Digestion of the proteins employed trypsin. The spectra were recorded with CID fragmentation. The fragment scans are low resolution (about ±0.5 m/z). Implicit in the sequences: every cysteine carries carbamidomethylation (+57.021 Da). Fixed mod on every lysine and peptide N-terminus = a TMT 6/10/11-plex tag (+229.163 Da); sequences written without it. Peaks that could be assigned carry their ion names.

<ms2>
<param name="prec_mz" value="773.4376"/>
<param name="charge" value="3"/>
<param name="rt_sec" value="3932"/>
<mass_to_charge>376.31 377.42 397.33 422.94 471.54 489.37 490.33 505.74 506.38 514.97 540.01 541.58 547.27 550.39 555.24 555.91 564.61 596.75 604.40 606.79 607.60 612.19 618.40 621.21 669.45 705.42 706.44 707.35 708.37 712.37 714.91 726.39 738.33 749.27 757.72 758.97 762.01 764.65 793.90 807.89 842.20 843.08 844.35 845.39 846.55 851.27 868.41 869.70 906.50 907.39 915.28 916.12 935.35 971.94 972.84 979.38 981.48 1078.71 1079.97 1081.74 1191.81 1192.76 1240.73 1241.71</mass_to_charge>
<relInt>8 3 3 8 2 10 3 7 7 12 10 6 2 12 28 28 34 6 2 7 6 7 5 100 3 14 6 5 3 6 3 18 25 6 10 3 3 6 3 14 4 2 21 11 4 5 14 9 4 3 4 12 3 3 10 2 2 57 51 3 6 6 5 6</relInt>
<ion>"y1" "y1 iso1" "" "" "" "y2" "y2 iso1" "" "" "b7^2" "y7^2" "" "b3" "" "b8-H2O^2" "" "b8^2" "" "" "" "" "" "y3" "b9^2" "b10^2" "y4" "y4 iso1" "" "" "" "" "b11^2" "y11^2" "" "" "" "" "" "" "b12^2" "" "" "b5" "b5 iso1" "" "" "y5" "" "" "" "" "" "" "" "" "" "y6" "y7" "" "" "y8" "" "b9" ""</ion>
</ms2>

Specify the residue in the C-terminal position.
That is lysine (K).

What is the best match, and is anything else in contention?
AFVCHPSVLPIYSELK
Assignment confidence: very strong, 99%